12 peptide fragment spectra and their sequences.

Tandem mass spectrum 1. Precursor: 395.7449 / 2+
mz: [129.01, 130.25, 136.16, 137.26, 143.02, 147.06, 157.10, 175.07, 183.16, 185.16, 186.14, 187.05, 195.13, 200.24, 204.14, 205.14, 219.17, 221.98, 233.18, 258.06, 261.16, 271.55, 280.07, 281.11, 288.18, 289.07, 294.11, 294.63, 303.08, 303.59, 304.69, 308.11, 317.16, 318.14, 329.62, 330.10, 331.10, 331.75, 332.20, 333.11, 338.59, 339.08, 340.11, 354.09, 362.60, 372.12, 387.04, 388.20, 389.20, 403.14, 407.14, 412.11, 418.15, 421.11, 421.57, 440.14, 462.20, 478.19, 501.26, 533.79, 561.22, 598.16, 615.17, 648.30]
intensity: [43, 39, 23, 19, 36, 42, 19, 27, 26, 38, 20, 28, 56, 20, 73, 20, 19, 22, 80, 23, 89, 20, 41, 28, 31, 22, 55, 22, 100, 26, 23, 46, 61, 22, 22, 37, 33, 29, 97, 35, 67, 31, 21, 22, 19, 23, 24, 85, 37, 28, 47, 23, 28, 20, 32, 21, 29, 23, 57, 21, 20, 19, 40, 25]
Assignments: {"147.06": "y1", "204.14": "y2", "317.16": "y3", "388.20": "y4", "501.26": "y5", "648.30": "y6", "143.02": "b2", "403.14": "b4", "129.01": "y1-H2O", "187.05": "y2-NH3"}
Best match: AAFLALGK
Certainty: secure
Other candidates: none in contention
Theoretical neutral mass: 789.4749 Da
Precursor error: +0.5 ppm
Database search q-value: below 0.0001
Source protein: PBS lyase HEAT-like repeat (Tery_0987, Q117F7)
Position in protein: 245-252

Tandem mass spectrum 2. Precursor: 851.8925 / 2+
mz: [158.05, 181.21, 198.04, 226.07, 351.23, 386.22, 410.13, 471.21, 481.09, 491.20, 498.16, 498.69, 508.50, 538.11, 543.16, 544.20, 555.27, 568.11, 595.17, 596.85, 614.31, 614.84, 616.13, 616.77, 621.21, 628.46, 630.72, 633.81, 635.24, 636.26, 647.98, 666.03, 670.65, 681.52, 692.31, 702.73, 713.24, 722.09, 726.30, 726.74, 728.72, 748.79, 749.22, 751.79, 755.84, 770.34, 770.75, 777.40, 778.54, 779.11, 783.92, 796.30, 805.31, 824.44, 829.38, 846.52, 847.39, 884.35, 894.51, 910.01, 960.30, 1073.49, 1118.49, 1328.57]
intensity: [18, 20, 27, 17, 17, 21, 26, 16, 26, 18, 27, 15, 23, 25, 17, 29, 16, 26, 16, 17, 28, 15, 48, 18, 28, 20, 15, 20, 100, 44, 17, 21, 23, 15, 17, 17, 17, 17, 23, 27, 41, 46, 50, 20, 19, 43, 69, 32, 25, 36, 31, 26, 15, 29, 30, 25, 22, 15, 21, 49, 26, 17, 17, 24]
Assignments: {"538.11": "y4", "635.24": "y5", "749.22": "y6", "846.52": "y7", "960.30": "y8", "1073.49": "y9", "1328.57": "y12-NH3", "226.07": "b2-NH3", "498.16": "b5-H2O", "726.30": "b7-NH3", "636.26": "y5 M+1"}
Best match: QNDSANLNPNPNNYK
Certainty: probable
Other candidates: none in contention
Theoretical neutral mass: 1701.7707 Da
Precursor error: -0.1 ppm
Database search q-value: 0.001
Source protein: Peptidase S1 and S6, chymotrypsin/Hap (Tery_1884, Q114D4)
Position in protein: 58-72

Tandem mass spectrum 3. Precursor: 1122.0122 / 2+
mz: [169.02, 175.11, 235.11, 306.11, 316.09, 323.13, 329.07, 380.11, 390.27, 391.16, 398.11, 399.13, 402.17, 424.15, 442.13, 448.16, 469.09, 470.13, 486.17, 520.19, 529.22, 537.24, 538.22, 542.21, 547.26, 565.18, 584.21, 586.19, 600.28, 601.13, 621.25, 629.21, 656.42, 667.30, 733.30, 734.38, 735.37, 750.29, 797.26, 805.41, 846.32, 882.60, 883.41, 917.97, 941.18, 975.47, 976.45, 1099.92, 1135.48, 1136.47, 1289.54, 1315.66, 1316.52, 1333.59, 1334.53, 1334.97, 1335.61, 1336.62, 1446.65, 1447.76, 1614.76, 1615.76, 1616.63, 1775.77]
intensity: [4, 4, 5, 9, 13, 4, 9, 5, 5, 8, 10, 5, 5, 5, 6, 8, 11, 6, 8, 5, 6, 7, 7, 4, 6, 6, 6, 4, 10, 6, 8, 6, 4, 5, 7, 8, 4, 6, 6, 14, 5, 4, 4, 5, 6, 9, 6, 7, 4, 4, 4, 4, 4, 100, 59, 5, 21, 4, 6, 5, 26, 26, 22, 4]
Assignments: {"175.11": "y1", "391.16": "y3", "520.19": "y4", "621.25": "y5", "734.38": "y6", "805.41": "y7", "975.47": "y9", "1135.48": "y10", "1333.59": "y12", "667.30": "y12++", "1446.65": "y13", "1614.76": "y15", "398.11": "b3", "469.09": "b4", "629.21": "b5", "797.26": "b7", "1315.66": "y12-H2O", "380.11": "b3-H2O", "735.37": "y6 M+1", "976.45": "y9 M+1", "1334.53": "y12 M+1", "1447.76": "y13 M+1", "1615.76": "y15 M+1"}
Best match: YSM(ox)AC(cam)PALPTC(cam)GLAITESER
Certainty: secure
Other candidates: none in contention
Theoretical neutral mass: 2242.0068 Da
Precursor error: +1.3 ppm
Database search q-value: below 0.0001
Source protein: Sulfite reductase [ferredoxin] (Tery_3544, Q10YP3)
Position in protein: 449-468

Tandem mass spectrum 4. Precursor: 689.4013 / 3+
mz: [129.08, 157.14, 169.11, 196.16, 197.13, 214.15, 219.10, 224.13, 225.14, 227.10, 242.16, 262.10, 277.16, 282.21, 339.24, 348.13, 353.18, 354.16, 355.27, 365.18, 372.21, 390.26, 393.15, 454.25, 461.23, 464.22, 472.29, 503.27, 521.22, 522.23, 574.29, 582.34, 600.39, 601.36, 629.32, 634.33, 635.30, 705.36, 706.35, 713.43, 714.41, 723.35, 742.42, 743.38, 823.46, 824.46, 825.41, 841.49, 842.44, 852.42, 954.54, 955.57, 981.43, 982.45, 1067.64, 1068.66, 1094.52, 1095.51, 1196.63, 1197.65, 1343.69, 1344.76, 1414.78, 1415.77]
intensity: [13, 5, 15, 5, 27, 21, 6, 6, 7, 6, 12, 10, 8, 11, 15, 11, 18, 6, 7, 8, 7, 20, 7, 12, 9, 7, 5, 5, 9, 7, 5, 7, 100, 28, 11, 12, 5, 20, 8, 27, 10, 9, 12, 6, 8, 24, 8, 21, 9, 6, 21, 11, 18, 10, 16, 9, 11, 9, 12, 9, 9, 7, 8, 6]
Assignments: {"262.10": "y2", "390.26": "y3", "503.27": "y4", "600.39": "y5", "713.43": "y6", "841.49": "y7", "954.54": "y8", "1067.64": "y9", "1196.63": "y10", "1343.69": "y11", "1414.78": "y12", "472.29": "y12+++", "242.16": "b2", "723.35": "b7", "129.08": "y1-H2O", "372.21": "y3-H2O", "582.34": "y5-H2O", "823.46": "y7-H2O", "824.46": "y7-NH3", "224.13": "b2-H2O", "225.14": "b2-NH3", "353.18": "b3-H2O", "521.22": "b5-H2O", "634.33": "b6-H2O", "705.36": "b7-H2O", "852.42": "b8-H2O", "214.15": "a2", "601.36": "y5 M+1", "714.41": "y6 M+1", "825.41": "y7-NH3 M+1", "842.44": "y7 M+1", "955.57": "y8 M+1", "1068.66": "y9 M+1", "1197.65": "y10 M+1", "1344.76": "y11 M+1", "1415.77": "y12 M+1"}
Best match: QIEPAIAFELIQIPIKDK
Certainty: secure
Other candidates: none in contention
Theoretical neutral mass: 2065.1823 Da
Precursor error: -0.1 ppm
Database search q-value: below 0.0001
Source protein: PBS lyase HEAT-like repeat (Tery_2239, Q112V6)
Position in protein: 29-46

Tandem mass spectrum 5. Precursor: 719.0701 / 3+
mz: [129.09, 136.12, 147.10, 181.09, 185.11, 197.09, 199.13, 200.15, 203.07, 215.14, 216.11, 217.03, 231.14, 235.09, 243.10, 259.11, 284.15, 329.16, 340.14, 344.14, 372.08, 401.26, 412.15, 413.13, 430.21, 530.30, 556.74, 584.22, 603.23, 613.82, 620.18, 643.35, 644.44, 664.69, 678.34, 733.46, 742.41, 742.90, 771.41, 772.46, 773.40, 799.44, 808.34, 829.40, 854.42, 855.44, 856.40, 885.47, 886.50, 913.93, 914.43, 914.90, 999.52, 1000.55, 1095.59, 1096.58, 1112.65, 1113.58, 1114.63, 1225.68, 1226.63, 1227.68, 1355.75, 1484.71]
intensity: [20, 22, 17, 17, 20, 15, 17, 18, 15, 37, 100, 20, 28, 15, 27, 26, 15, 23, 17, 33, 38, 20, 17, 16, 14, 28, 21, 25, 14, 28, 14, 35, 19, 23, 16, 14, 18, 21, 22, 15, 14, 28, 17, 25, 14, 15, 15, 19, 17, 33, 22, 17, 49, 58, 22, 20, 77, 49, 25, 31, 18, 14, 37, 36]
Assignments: {"401.26": "y3", "530.30": "y4", "643.35": "y5", "771.41": "y6", "885.47": "y7", "999.52": "y8", "1112.65": "y9", "556.74": "y9++", "1225.68": "y10", "613.82": "y10++", "678.34": "y11++", "742.90": "y12++", "799.44": "y13++", "913.93": "y15++", "216.11": "b2", "329.16": "b3", "430.21": "b4", "1095.59": "y9-NH3", "733.46": "y12-H2O++", "854.42": "y14-H2O++", "199.13": "b2-NH3", "412.15": "b4-H2O", "644.44": "y5 M+1", "1113.58": "y9 M+1", "1226.63": "y10 M+1"}
Best match: TNITEIEEILNNKLEIIR
Certainty: secure
Other candidates: none in contention
Theoretical neutral mass: 2154.1896 Da
Precursor error: -0.5 ppm
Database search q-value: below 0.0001
Source protein: ParB/Sulfiredoxin domain-containing protein (Tery_0144, Q11A35)
Position in protein: 189-206

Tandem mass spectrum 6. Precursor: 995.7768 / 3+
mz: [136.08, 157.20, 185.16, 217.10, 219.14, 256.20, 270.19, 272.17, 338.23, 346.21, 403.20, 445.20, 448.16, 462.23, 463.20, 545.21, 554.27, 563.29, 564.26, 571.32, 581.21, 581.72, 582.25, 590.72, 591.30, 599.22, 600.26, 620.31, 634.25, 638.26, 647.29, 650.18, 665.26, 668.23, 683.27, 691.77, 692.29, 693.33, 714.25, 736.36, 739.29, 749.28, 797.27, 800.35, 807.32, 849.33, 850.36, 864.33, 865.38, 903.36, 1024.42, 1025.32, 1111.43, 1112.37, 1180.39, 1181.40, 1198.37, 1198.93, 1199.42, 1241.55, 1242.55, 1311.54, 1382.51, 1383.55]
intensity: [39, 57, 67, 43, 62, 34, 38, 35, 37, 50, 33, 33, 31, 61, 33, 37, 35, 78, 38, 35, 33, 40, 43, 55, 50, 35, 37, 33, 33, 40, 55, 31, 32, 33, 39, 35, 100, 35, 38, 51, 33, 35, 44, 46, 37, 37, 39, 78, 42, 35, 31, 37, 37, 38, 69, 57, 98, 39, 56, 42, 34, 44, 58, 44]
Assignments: {"219.14": "y2", "462.23": "b4", "563.29": "b5", "692.29": "b6", "749.28": "b7", "864.33": "b8", "1024.42": "b9", "1111.43": "b10", "1198.37": "b11", "1311.54": "b12", "1382.51": "b13", "691.77": "b13++", "1025.32": "b19++", "545.21": "b5-H2O", "1180.39": "b11-H2O", "136.08": "immonium Y", "564.26": "b5 M+1", "693.33": "b6 M+1", "865.38": "b8 M+1", "1181.40": "b11-H2O M+1", "1383.55": "b13 M+1"}
Best match: KM(ox)SVTEGDC(cam)SSLASEC(cam)AGYFDTVIAAIS
Certainty: probable
Other candidates: none in contention
Theoretical neutral mass: 2984.3089 Da
Precursor error: -0.1 ppm
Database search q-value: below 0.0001
Source protein: Phycobilisome protein (Tery_0998, Q117E8)
Position in protein: 150-177

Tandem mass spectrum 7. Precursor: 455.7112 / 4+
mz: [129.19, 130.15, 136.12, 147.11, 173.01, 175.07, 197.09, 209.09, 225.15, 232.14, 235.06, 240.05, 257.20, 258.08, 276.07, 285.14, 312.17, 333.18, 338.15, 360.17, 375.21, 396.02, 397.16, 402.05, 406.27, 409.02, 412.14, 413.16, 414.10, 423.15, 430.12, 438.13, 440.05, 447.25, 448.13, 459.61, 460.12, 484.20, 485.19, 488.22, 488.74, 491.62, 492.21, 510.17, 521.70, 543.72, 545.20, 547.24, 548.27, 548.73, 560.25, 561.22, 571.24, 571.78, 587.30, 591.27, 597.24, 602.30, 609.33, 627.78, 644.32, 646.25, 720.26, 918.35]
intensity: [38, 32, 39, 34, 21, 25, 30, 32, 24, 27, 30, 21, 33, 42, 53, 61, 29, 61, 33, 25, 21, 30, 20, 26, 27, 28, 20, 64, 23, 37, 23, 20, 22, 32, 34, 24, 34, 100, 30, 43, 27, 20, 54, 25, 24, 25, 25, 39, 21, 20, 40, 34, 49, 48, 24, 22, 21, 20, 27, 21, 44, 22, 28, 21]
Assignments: {"147.11": "y1", "276.07": "y2", "423.15": "y3", "560.25": "y4", "491.62": "y7++", "285.14": "b2", "413.16": "b4", "484.20": "b5", "597.24": "b6", "257.20": "a2", "338.15": "b3-H2O or y5++", "414.10": "b4 M+1", "485.19": "b5 M+1"}
Best match: HFAGALQIM(ox)C(cam)DHFEK
Certainty: secure
Other candidates: none in contention
Theoretical neutral mass: 1818.8182 Da
Precursor error: -1.4 ppm
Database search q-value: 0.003
Source protein: Flavodoxin (Tery_2559, Q111R5)
Position in protein: 101-115

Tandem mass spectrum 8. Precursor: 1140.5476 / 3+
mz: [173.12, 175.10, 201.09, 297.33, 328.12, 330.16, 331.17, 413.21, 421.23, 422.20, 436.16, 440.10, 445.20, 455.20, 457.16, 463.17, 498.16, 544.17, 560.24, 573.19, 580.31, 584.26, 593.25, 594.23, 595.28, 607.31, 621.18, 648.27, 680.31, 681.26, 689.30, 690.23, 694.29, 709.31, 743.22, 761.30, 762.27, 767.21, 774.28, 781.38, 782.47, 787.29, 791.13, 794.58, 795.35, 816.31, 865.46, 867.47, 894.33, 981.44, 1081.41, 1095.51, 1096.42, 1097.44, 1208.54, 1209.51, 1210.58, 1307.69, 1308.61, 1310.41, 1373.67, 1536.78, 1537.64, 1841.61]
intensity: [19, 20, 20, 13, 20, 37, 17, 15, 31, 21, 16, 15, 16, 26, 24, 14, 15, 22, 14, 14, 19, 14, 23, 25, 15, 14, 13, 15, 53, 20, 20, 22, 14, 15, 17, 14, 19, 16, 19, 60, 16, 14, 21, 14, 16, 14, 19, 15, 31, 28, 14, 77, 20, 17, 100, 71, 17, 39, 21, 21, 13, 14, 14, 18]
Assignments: {"175.10": "y1", "421.23": "y3", "593.25": "y5", "297.33": "y5++", "680.31": "y6", "781.38": "y7", "894.33": "y8", "981.44": "y9", "1095.51": "y10", "1208.54": "y11", "1307.69": "y12", "201.09": "b2", "330.16": "b3", "1536.78": "y28-H2O++", "774.28": "b7-NH3", "173.12": "a2", "681.26": "y6 M+1", "782.47": "y7 M+1", "1096.42": "y10 M+1", "1209.51": "y11 M+1", "1308.61": "y12 M+1"}
Best match: TVEFADQVM(ox)EFTEGQGVDIVLNSLTSGDFVR
Certainty: probable
Other candidates: none in contention
Theoretical neutral mass: 3418.6239 Da
Precursor error: -0.8 ppm
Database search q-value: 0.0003
Source protein: Beta-ketoacyl synthase (Tery_3819, Q10Y11)
Position in protein: 2036-2066

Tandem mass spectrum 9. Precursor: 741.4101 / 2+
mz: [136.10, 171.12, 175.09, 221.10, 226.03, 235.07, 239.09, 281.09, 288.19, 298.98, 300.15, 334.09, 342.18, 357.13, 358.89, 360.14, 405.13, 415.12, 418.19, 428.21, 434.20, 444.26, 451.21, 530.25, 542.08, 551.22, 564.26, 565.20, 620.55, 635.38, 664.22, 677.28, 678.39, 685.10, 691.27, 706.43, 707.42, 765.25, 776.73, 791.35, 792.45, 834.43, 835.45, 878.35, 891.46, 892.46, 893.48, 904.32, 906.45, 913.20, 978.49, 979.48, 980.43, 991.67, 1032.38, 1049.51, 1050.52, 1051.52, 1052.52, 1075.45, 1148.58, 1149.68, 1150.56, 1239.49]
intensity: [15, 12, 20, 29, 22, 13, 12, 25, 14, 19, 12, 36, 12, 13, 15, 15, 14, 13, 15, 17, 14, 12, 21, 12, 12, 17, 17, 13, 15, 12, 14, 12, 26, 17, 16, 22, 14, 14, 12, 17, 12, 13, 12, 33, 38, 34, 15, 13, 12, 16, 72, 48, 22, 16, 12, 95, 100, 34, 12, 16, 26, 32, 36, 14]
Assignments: {"175.09": "y1", "288.19": "y2", "451.21": "y3", "564.26": "y4", "635.38": "y5", "706.43": "y6", "834.43": "y7", "891.46": "y8", "978.49": "y9", "1049.51": "y10", "1148.58": "y11", "221.10": "b2", "334.09": "b3", "434.20": "y3-NH3", "415.12": "b4-H2O", "405.13": "a4", "979.48": "y9 M+1"}
Best match: YGIVASGQAALYLR
Certainty: secure
Other candidates: none in contention
Theoretical neutral mass: 1480.8038 Da
Precursor error: +1.2 ppm
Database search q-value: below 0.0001
Source protein: 3'(2'),5'-bisphosphate nucleotidase (Tery_1792, Q114M3)
Position in protein: 237-250

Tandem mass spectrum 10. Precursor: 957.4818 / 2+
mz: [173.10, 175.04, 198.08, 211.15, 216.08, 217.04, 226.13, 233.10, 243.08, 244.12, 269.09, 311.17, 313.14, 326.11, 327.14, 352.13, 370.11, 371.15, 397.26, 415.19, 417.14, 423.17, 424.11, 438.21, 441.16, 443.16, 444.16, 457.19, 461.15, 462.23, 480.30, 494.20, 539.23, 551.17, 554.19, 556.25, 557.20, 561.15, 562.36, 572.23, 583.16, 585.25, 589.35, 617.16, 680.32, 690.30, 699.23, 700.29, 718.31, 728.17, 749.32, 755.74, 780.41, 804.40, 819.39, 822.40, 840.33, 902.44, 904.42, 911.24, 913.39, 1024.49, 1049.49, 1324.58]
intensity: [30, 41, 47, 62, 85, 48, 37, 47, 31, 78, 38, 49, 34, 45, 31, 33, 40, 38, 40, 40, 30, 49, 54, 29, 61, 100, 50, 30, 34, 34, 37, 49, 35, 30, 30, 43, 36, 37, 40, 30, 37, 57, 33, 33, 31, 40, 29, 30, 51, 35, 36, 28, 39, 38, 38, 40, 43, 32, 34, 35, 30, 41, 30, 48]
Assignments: {"244.12": "y2", "589.35": "y5", "902.44": "y8", "1049.49": "y9", "1324.58": "y12", "216.08": "b2", "226.13": "y2-H2O", "198.08": "b2-H2O", "269.09": "b3-H2O", "370.11": "b4-H2O", "441.16": "b5-H2O", "572.23": "b6-H2O", "700.29": "b8-H2O or y6-H2O", "718.31": "y6 or b8"}
Best match: NTATAMGAFFAIETIMPK
Certainty: probable
Other candidates: none in contention
Theoretical neutral mass: 1912.9427 Da
Precursor error: +3.3 ppm
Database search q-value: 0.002
Source protein: Glutamate dehydrogenase (Tery_4311, Q10WR8)
Position in protein: 185-202

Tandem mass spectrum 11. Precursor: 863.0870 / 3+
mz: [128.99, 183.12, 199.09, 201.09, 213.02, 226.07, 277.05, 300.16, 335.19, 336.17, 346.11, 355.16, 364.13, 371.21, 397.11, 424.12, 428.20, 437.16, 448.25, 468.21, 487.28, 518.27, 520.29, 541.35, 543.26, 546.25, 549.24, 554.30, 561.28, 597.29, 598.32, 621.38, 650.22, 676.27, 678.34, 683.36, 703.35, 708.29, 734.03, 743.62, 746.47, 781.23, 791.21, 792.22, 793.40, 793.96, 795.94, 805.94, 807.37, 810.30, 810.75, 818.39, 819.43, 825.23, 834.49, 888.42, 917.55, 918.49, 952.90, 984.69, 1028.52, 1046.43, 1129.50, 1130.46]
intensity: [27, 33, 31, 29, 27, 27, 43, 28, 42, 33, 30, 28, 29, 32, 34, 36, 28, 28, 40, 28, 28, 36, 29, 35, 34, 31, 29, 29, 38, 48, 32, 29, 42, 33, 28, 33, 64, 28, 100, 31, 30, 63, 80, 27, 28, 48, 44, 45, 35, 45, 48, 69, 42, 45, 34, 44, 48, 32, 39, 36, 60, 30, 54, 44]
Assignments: {"335.19": "y3", "448.25": "y4", "561.28": "y5", "703.35": "y7", "818.39": "y8", "917.55": "y9", "277.05": "b2", "364.13": "b3", "226.07": "b4++", "678.34": "b6", "520.29": "b9++", "128.99": "y1-H2O", "825.23": "b7 or y16++", "819.43": "y8 M+1", "918.49": "y9 M+1"}
Best match: M(ox)ESSLNFLTSEESAQVDAALLTSK
Certainty: probable
Other candidates: none in contention
Theoretical neutral mass: 2586.2371 Da
Precursor error: +0.8 ppm
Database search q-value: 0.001
Source protein: Uncharacterized protein (Tery_4353, Q10WM9)
Position in protein: 1-24

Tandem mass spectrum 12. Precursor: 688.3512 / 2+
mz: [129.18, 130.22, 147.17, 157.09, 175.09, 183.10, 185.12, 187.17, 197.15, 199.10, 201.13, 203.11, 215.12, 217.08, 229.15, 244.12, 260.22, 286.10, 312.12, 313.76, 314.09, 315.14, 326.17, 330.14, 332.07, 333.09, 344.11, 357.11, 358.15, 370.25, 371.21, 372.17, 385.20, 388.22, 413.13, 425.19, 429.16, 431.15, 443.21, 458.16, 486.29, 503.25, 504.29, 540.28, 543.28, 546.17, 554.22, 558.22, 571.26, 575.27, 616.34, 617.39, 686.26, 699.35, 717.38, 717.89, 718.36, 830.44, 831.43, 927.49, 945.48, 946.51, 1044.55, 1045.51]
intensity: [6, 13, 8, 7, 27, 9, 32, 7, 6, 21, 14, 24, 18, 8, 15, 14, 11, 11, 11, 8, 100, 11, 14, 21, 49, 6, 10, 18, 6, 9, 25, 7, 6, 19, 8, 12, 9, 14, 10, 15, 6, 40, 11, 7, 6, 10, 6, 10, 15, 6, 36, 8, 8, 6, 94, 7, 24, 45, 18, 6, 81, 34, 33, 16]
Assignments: {"147.17": "y1", "260.22": "y2", "388.22": "y3", "503.25": "y4", "616.34": "y5", "717.38": "y6", "830.44": "y7", "945.48": "y8", "1044.55": "y9", "203.11": "b2", "332.07": "b3", "431.15": "b4", "546.17": "b5", "129.18": "y1-H2O", "370.25": "y3-H2O", "371.21": "y3-NH3", "486.29": "y4-NH3", "699.35": "y6-H2O", "927.49": "y8-H2O", "185.12": "b2-H2O", "314.09": "b3-H2O", "413.13": "b4-H2O", "175.09": "a2", "372.17": "y3-NH3 M+1", "504.29": "y4 M+1", "617.39": "y5 M+1", "831.43": "y7 M+1", "946.51": "y8 M+1", "1045.51": "y9 M+1"}
Best match: DSEVDITLDQLK
Certainty: secure
Other candidates: none in contention
Theoretical neutral mass: 1374.6878 Da
Precursor error: +0.0 ppm
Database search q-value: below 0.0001

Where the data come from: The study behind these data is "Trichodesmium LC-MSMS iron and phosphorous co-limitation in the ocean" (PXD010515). The sample comes from Trichodesmium erythraeum IMS101. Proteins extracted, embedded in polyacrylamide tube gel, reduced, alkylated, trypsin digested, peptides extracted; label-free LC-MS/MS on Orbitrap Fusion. Experimental condition: strain: IMS101. The proteins had been digested by trypsin. Spectrometer: Orbitrap Fusion. Fragment tolerance: 0.5 m/z.